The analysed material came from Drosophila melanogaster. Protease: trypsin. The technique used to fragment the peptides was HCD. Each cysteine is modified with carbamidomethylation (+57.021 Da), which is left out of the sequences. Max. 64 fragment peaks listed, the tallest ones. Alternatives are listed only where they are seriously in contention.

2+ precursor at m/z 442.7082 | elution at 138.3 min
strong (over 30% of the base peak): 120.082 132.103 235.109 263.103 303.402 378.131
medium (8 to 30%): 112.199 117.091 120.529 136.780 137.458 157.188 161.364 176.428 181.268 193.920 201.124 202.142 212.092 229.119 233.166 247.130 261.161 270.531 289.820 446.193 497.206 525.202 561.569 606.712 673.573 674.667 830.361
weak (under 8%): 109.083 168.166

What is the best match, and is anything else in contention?
FDDFLDL [98%]

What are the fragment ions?
y1 +L (132.103), y2 +D (247.130), b2 +FD (263.103), b3 +D (378.131), b4 +F (525.202), y2-H2O (229.119), a2 (235.109), a4 (497.206), int FL-CO (233.166), int FL (261.161), imm F (120.082)

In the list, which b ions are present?
b2, b3 and b4.

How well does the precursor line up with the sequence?
Referenced to the computed m/z of 442.7055, the error is +6.2 ppm.